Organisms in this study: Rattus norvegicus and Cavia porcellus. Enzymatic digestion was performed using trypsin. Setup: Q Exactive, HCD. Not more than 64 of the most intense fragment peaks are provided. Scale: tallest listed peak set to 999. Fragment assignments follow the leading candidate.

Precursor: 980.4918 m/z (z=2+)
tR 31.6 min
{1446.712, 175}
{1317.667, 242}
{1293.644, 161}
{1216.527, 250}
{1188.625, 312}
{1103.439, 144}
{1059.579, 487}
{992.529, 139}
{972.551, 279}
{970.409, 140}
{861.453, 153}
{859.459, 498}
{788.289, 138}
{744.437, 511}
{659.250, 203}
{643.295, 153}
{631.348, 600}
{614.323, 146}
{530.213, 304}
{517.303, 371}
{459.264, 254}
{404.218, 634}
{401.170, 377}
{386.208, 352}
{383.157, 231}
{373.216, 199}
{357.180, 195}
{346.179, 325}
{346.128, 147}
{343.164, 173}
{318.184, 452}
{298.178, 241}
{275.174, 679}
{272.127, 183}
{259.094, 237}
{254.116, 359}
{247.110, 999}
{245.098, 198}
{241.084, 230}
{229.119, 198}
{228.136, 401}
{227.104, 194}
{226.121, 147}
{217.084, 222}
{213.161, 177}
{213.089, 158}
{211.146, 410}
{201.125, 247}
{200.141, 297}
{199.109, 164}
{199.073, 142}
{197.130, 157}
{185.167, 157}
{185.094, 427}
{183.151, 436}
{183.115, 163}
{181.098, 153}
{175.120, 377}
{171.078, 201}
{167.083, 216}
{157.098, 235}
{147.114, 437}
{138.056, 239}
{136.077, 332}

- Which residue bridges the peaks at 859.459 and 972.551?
  The observed gap, 113.092, agrees with the residue mass of leucine or isoleucine (L/I), 113.084.

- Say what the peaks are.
  y1 147.11, int. PS-CO 157.10, int. PS-H2O 167.08, a2 183.15, int. PS 185.09, int. SE-H2O 199.07, y2-H2O 200.14, y2-NH3 201.13, b2 211.15, int. SE 217.08, int. IN 228.14, int. LD 229.12, int. EE-H2O 241.08, int. PSS-H2O 254.12, int. EE 259.09, int. PSS 272.13, y3 275.17, b3 298.18, int. DIN 343.16, int. SEE 346.13, int. NIE 357.18, y4-H2O 386.21, int. PSSE 401.17, y4 404.22, y5 517.30, int. PSSEE 530.21, y6-NH3 614.32, y6 631.35, b6 643.30, y7 744.44, y8 859.46, b9-H2O 970.41, y9 972.55, y10 1059.58, y11 1188.63, b11 1216.53, y12 1317.67, y13 1446.71

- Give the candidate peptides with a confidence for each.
  * LPSSEEEESLDINIEGAK: very strong